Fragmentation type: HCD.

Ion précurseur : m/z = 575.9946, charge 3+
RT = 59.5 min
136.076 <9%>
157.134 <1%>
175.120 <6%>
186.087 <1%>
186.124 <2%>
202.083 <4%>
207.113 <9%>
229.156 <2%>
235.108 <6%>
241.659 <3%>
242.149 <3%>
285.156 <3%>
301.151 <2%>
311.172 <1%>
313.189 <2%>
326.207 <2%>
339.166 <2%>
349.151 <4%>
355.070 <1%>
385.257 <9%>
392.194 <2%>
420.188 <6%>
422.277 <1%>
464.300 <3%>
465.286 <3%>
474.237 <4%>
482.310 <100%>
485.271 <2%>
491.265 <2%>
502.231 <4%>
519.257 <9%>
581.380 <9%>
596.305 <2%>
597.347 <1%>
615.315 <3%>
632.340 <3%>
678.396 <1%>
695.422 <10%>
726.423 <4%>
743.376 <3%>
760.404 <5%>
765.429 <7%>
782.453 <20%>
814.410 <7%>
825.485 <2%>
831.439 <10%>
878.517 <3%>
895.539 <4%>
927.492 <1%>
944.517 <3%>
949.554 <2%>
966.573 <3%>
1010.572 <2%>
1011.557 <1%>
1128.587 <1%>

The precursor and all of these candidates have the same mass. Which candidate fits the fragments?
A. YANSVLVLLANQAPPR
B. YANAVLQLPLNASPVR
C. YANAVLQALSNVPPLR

It's C: YANAVLQALSNVPPLR.

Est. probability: 99%
Fragment ions:
y1 +R 175.120
y3 +PL 385.257
y4 +P 482.310
y4²⁺ 241.659
y5 +V 581.380
y6 +N 695.422
y7 +S 782.453
y8 +L 895.539
y9 +A 966.573
b2 +YA 235.108
b3 +N 349.151
b4 +A 420.188
b5 +V 519.257
b6 +L 632.340
b7 +Q 760.404
b8 +A 831.439
b9 +L 944.517
y4-H2O 464.300
y4-NH3 465.286
y6-NH3 678.396
y7-NH3 765.429
y8-NH3 878.517
y9-NH3 949.554
b5-NH3 502.231
b6-NH3 615.315
b7-NH3 743.376
b8-NH3 814.410
b9-NH3 927.492
a2 207.113
a4 392.194
a5 491.265
int AN 186.087
int SN 202.083
int LQ 242.149
int NAV 285.156
int SNV 301.151
int NVP 311.172
int LQA 313.189
imm. Y 136.076